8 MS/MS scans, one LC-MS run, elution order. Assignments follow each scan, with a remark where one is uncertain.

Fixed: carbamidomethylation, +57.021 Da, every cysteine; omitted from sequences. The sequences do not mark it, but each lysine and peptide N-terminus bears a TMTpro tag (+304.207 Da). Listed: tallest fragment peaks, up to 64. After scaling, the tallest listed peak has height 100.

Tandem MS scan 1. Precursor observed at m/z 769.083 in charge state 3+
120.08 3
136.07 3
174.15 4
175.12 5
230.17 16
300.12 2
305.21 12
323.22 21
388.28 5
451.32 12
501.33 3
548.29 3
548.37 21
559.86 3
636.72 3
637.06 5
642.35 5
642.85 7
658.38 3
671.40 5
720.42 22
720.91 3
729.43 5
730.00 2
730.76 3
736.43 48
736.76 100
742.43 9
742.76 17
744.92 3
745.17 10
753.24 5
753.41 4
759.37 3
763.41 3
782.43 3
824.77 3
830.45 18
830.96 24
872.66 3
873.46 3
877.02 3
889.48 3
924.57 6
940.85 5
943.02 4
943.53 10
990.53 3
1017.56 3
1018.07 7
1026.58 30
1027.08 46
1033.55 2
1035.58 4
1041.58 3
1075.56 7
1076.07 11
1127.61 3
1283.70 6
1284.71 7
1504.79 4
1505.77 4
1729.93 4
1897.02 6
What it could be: unassigned

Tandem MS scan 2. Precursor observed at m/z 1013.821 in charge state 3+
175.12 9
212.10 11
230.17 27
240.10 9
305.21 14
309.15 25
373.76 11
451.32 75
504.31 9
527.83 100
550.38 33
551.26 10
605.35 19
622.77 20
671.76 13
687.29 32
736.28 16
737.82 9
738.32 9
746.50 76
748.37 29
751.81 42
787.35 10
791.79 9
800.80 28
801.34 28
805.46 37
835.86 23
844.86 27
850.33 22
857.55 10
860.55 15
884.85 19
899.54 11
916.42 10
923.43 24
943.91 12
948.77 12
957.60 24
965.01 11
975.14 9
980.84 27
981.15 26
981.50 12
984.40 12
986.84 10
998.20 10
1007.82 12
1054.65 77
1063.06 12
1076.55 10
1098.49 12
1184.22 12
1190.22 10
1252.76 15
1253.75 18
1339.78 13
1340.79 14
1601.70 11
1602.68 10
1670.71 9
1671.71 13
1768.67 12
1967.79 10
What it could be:
1) SNSQSDS[+79.9663]HDEEVSPTPPNPVVK with an M+1 precursor [0.80]
2) S[+79.9663]NSQSDSHDEEVSPTPPNPVVK with an M+1 precursor [0.10]
3) SNSQS[+79.9663]DSHDEEVSPTPPNPVVK with an M+1 precursor [0.05]
These differ only in where the modification sits.
Interpreted peaks for the first candidate:
  212.10 internal PN
  305.21 whole tag
  309.15 internal PPN
  373.76 y4++
  451.32 y1+
  527.83 y7++
  550.38 y2+
  622.77 b9-H3PO4++
  671.76 b9++
  687.29 b10-H3PO4++
  736.28 b10++
  746.50 y4+
  751.81 b11-H3PO4++
  791.79 b11-H2O++
  800.80 b11++
  801.34 b12-H3PO4++
  844.86 b13-H3PO4++
  850.33 b12++
  860.55 y5+
  884.85 b13-H2O++
  923.43 b6+
  943.91 b15-H3PO4++
  957.60 y6+
  1054.65 y7+
  1252.76 y9+
  1339.78 y10+
  1340.79 y10+ isotope
  1601.70 b12-H3PO4+
  1768.67 b13-H2O+
  1967.79 b15-NH3+

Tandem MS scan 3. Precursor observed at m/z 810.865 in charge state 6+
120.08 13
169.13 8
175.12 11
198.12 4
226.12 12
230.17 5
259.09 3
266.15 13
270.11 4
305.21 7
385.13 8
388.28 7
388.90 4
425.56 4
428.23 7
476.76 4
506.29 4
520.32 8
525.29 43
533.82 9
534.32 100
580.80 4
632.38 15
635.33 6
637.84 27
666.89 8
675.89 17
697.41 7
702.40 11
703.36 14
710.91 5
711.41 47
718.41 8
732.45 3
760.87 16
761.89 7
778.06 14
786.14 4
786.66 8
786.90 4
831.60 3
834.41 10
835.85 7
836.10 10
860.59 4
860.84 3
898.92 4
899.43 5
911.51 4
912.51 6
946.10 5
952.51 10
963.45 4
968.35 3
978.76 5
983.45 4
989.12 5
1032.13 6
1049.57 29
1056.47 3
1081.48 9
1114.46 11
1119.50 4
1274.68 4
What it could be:
1) GSGEKPVSAPGDDTES[+79.9663]LHS[+79.9663]QGEEEFDMPQPPHGHVLHR with an M+1 precursor [0.30]
2) GSGEKPVSAPGDDT[+79.9663]ES[+79.9663]LHSQGEEEFDMPQPPHGHVLHR with an M+1 precursor [0.15]
3) GSGEKPVSAPGDDT[+79.9663]ESLHS[+79.9663]QGEEEFDMPQPPHGHVLHR with an M+1 precursor [0.15]
4) GSGEKPVS[+79.9663]APGDDTES[+79.9663]LHSQGEEEFDMPQPPHGHVLHR with an M+1 precursor [0.10]
These differ only in where the modification sits.
Interpreted peaks for the first candidate:
  120.08 imm(F)
  175.12 y1+
  198.12 internal PQ-CO
  226.12 internal PQ
  259.09 internal EE
  270.11 internal PGD
  305.21 whole tag
  385.13 internal PGDD
  425.56 y11+++
  428.23 y7++
  476.76 y8++
  506.29 b3+
  525.29 y9++
  534.32 b5++
  580.80 y10-NH3++
  632.38 b7++
  635.33 b4+
  637.84 y11++
  666.89 b8-H2O++
  675.89 b8++
  702.40 b9-H2O++
  703.36 y12++
  711.41 b9++
  718.41 y6+
  760.87 y13++
  834.41 y14++
  898.92 y15++
  899.43 y15++ isotope
  952.51 y8+
  963.45 y16++
  978.76 b22+++
  1049.57 y9+
  1056.47 y18++
  1274.68 y11+

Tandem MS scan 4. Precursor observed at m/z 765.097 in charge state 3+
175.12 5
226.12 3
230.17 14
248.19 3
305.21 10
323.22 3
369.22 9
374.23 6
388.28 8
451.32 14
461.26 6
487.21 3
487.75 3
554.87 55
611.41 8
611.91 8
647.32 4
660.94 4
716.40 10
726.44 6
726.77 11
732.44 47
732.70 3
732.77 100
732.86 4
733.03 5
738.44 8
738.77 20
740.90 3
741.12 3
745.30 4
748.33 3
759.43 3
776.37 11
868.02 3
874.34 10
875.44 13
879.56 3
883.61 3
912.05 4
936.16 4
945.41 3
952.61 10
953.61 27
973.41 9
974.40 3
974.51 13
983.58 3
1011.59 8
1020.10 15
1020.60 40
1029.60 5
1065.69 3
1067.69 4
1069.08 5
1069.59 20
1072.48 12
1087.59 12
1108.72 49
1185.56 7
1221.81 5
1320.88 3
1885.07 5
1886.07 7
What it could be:
1) S[+79.9663]SGEEVVIPQKK [0.85]
2) SS[+79.9663]GEEVVIPQKK [0.10]
These differ only in where the modification sits.
Interpreted peaks for the first candidate:
  226.12 internal PQ
  305.21 whole tag
  451.32 y1+
  461.26 b2-H3PO4+
  554.87 y4++
  611.41 y5++
  611.91 y5++ isotope
  647.32 b4-H3PO4+
  660.94 y6++
  732.44 precursor-H3PO4+++
  732.77 precursor-H3PO4+++ isotope
  745.30 b4+
  759.43 precursor-NH3+++
  776.37 b5-H3PO4+
  868.02 y10++
  874.34 b5+
  875.44 b6-H3PO4+
  883.61 y2+
  973.41 b6+
  974.51 b7-H3PO4+
  1072.48 b7+
  1087.59 b8-H3PO4+
  1108.72 y4+
  1185.56 b8+
  1221.81 y5+
  1320.88 y6+

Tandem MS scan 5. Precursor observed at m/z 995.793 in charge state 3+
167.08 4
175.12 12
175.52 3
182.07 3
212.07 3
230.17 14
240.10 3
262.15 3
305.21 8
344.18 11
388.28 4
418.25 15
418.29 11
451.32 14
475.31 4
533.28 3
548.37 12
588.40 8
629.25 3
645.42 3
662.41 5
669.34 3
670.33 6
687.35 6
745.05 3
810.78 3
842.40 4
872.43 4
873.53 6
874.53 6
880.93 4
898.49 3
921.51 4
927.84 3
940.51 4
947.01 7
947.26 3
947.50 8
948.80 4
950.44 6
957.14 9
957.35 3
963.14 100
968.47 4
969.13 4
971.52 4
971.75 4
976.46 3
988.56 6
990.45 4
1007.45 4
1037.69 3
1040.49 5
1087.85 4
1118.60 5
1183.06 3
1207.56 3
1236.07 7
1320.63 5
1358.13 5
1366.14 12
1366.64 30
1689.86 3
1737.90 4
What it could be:
1) LGLGLDDESNNQQAAATQS[+79.9663]PGDSRR with an M+1 precursor [0.70]
2) LGLGLDDES[+79.9663]NNQQAAATQSPGDSRR with an M+1 precursor [0.05]
These differ only in where the modification sits.
Interpreted peaks for the first candidate:
  175.12 y1+
  305.21 whole tag
  344.18 y6++
  418.25 y3+
  418.29 b1+
  475.31 b2+
  588.40 b3+
  645.42 b4+
  669.34 y6-H2O+
  687.35 y6+
  873.53 b6+
  874.53 b6+ isotope
  988.56 b7+
  1007.45 y19-H3PO4++

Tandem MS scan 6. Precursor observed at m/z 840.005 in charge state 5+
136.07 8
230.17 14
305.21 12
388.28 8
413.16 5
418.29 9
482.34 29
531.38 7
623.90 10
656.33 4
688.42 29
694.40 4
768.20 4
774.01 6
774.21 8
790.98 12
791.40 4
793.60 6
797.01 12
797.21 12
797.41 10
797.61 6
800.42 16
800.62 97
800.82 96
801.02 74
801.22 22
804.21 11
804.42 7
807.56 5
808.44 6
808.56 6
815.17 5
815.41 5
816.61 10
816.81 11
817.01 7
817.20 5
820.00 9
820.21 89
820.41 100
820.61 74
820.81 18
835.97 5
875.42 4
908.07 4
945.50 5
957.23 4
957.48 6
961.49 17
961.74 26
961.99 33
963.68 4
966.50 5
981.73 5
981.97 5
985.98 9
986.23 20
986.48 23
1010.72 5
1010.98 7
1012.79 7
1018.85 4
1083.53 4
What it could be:
1) LLKPGEEPS[+79.9663]EYTDEEDT[+79.9663]KDHNKQD with an M+2 precursor [0.35]
2) LLKPGEEPS[+79.9663]EY[+79.9663]TDEEDTKDHNKQD with an M+2 precursor [0.20]
3) LLKPGEEPS[+79.9663]EYT[+79.9663]DEEDTKDHNKQD with an M+2 precursor [0.15]
4) LLKPGEEPSEY[+79.9663]TDEEDT[+79.9663]KDHNKQD with an M+2 precursor [0.05]
These differ only in where the modification sits.
Interpreted peaks for the first candidate:
  136.07 imm(Y)
  305.21 whole tag
  418.29 b1+
  482.34 b3++
  531.38 b2+
  623.90 b6++
  688.42 b7++
  694.40 y3+
  808.44 y4+
  820.00 precursor-H3PO4^5
  820.21 precursor-H3PO4^5 isotope
  820.41 precursor-H3PO4^5 2nd isotope
  820.61 precursor-H3PO4^5 3rd isotope
  835.97 b10-H3PO4++
  945.50 y5+
  957.48 b11-H2O++
  963.68 b3+
  966.50 b11++

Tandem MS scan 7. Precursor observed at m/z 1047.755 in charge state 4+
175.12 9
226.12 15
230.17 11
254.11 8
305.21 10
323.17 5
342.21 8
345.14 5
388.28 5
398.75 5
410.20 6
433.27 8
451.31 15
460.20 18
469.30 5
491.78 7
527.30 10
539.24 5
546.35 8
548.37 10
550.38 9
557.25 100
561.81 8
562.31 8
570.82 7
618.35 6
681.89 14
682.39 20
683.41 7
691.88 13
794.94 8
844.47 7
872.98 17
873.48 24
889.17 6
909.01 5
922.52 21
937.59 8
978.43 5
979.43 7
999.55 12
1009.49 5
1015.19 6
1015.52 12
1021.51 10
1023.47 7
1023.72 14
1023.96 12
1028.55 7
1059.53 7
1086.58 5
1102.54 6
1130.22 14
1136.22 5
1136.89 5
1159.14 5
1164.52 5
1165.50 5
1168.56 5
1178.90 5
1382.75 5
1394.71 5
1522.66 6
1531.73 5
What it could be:
1) EAKPGAAEPEVGVPSSLS[+79.9663]PSSPSSSWTETDVEER [0.30]
2) EAKPGAAEPEVGVPSSLSPSS[+79.9663]PSSSWTETDVEER [0.30]
3) EAKPGAAEPEVGVPS[+79.9663]SLSPSSPSSSWTETDVEER [0.10]
4) EAKPGAAEPEVGVPSS[+79.9663]LSPSSPSSSWTETDVEER [0.10]
These differ only in where the modification sits.
Interpreted peaks for the first candidate:
  175.12 y1+
  305.21 whole tag
  469.30 b3++
  681.89 b8++
  682.39 b8++ isotope
  794.94 b10++
  844.47 b11++
  872.98 b12++
  873.48 b12++ isotope
  922.52 b13++
  937.59 b3+
  978.43 y8+
  1164.52 y9+
  1522.66 y13+

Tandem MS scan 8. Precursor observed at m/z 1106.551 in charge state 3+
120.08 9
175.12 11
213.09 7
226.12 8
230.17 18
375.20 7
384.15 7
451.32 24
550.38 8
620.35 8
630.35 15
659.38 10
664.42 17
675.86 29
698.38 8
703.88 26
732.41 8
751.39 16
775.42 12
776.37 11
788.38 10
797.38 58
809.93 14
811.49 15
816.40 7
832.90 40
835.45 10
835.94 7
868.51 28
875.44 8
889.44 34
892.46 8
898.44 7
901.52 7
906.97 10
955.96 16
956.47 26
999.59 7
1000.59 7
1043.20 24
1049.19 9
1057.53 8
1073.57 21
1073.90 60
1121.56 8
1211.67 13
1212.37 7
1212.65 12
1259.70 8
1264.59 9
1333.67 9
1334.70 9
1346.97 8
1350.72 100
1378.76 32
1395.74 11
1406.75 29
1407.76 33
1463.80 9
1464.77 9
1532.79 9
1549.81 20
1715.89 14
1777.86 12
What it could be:
1) LRPQSAQSSFPPS[+79.9663]PGPSPDVQLATLAQR with an M+1 precursor [0.90]
Interpreted peaks:
  120.08 imm(F)
  175.12 y1+
  630.35 b9++
  659.38 y6+
  698.38 y13++
  703.88 b10++
  775.42 y15++
  809.93 y16-H3PO4++
  835.45 b13-H3PO4++
  868.51 b5-H2O+
  875.44 b13-H2O++
  898.44 y17-H2O++
  906.97 y18-H3PO4++
  955.96 y18++
  956.47 y18++ isotope
  999.59 y9+
  1000.59 y9+ isotope
  1073.57 precursor-H3PO4+++
  1073.90 precursor-H3PO4+++ isotope
  1211.67 y11+
  1259.70 b9+
  1264.59 b21-NH3++
  1378.76 a10+
  1395.74 y13+
  1406.75 b10+
  1407.76 b10+ isotope
  1532.79 y15-NH3+
  1549.81 y15+
  1715.89 y17-H3PO4+

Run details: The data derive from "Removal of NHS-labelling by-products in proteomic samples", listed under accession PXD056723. The study's record names Homo sapiens and Bos taurus. Proteins were subjected to digestion with trypsin. Fragmentation by HCD; spectra measured on Orbitrap Ascend.